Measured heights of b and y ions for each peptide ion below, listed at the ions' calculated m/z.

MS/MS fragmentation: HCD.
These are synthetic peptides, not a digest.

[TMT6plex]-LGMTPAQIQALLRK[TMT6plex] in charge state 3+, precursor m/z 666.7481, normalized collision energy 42
(266.692, 3) y2 2+
(323.234, 3) y3 2+
(343.254, 54) b1
(376.276, 68) y1
(379.776, 4) y4 2+
(400.276, 36) b2
(415.295, 5) y5 2+
(479.324, 4) y6 2+
(531.316, 53) b3
(532.377, 4) y2
(535.866, 8) y7 2+
(599.895, 11) y8 2+
(632.364, 100) b4
(635.414, 4) y9 2+
(645.461, 5) y3
(683.940, 82) y10 2+
(729.417, 2) b5
(734.464, 20) y11 2+
(758.545, 6) y4
(799.984, 8) y12 2+
(800.454, 35) b6
(811.984, 4) b13 2+
(828.495, 32) y13 2+
(829.582, 11) y5
(928.512, 42) b7
(957.641, 20) y6
(1041.596, 8) b8
(1070.725, 16) y7
(1198.783, 7) y8
(1269.820, 6) y9
(1366.873, 32) y10
(1467.921, 5) y11

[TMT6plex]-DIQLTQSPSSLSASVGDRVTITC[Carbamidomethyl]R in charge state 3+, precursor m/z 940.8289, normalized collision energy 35
(175.119, 39) y1
(335.150, 8) y2
(345.197, 92) b1
(436.197, 11) y3
(453.253, 58) y7 2+
(458.281, 39) b2
(549.281, 5) y4
(586.340, 100) b3
(650.329, 16) y5
(699.424, 47) b4
(711.362, 5) y13 2+
(749.397, 21) y6
(800.472, 39) b5
(811.420, 8) y15 2+
(903.462, 26) y17 2+
(905.499, 16) y7
(928.530, 32) b6
(946.978, 16) y18 2+
(1011.008, 8) y19 2+
(1015.562, 45) b7
(1036.545, 5) b18 2+
(1061.531, 45) y20 2+
(1118.073, 24) y21 2+
(1182.103, 18) y22 2+
(1238.645, 29) y23 2+
(1323.684, 8) b23 2+
(1334.685, 8) y12

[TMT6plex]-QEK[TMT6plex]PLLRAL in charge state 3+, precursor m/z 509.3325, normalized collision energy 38
(132.102, 20) y1
(203.139, 18) y2
(341.734, 2) y6 2+
(358.229, 23) b1
(359.240, 9) y3
(422.768, 100) b3 2+
(471.295, 46) b4 2+
(487.271, 25) b2
(520.363, 31) y7 2+
(527.837, 82) b5 2+
(584.379, 41) b6 2+
(584.884, 44) y8 2+
(662.429, 2) b7 2+
(682.461, 28) y6
(1168.761, 1) y8